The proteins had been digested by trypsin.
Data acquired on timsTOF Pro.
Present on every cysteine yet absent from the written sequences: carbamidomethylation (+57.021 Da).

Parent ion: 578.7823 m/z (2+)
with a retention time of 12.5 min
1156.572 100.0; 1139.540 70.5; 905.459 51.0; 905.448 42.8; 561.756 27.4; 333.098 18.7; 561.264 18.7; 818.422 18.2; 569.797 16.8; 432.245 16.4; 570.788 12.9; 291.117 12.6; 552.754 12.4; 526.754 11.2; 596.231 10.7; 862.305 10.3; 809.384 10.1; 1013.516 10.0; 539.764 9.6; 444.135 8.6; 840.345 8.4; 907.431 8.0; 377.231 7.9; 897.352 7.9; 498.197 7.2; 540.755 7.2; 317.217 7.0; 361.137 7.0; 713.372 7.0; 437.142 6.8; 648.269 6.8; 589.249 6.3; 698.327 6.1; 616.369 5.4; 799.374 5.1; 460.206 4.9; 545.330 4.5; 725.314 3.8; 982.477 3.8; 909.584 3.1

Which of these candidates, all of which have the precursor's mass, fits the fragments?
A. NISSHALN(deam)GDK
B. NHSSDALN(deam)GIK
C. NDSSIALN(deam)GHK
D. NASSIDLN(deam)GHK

Final answer: B, NHSSDALN(deam)GIK. Matched b and y ions per candidate: 0 for A, 9 for B, 0 for C and 0 for D.

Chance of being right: 99%
Fragment annotation: 317.22 y3; 432.25 y4; 545.33 y5; 616.37 y6; 818.42 y8; 905.46 y9; 725.31 b7; 840.35 b8; 897.35 b9; 713.37 y7-H2O; 361.14 internal SSDA